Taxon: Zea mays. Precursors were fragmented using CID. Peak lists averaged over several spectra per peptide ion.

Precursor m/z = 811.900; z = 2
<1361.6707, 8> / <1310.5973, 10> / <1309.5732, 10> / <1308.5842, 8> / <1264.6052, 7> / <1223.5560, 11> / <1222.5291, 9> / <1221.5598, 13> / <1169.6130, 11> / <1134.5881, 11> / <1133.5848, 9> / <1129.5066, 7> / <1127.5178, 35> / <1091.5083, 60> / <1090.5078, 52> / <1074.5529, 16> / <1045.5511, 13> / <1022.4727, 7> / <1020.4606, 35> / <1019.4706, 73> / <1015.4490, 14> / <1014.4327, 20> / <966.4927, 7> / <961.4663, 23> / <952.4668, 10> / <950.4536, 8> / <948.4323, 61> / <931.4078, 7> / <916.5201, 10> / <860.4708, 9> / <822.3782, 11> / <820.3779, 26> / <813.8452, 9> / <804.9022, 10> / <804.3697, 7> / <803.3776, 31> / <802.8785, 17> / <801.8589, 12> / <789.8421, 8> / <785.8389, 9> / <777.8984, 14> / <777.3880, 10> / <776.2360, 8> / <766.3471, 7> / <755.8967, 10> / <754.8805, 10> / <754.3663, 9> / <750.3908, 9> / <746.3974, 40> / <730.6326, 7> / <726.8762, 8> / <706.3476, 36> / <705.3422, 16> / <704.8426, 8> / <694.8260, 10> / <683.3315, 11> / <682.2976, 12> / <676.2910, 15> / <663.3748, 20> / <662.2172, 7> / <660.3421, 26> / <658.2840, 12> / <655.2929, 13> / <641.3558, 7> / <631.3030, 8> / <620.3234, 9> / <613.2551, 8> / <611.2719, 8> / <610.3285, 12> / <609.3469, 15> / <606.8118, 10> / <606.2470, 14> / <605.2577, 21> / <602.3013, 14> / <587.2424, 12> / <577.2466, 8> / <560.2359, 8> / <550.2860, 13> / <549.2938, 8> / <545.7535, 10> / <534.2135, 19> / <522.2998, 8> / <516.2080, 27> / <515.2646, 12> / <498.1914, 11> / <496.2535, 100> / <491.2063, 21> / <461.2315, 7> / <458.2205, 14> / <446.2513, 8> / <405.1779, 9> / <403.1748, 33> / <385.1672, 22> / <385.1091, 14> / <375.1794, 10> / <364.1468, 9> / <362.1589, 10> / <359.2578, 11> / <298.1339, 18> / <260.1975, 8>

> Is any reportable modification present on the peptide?
No, none to report.

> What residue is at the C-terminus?
Arginine, symbol R.

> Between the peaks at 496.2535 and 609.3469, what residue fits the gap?
The observed gap, 113.0934, agrees with the residue mass of leucine or isoleucine (L/I), 113.0841.

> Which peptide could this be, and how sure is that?
* DVFESEGIHIPHSR (confidence 0.99)

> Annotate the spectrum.
362.1589	b3
364.1468	int FES
491.2063	b4
496.2535	y4
560.2359	b5-18
609.3469	y5
631.3030	y11(2+)
704.8426	y12(2+)
746.3974	y6
754.3663	y13(2+)
754.8805	y13(2+) isotope
802.8785	precursor-18(2+)
803.3776	precursor-17(2+)
916.5201	y8
1014.4327	b9
1015.4490	b9 isotope
1045.5511	y9
1127.5178	b10
1361.6707	b12

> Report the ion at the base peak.
Peak m/z 496.2535 -> y4: the last 4 residues (PHSR), charge 1+.

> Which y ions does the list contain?
y4, y5, y6, y8, y9, y11, y12 and y13.

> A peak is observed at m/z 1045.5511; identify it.
The peak at m/z 1045.5511 is assigned to y9, which represents the last 9 residues (EGIHIPHSR), charge 1+.

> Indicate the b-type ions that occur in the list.
b3, b4, b9, b10 and b12.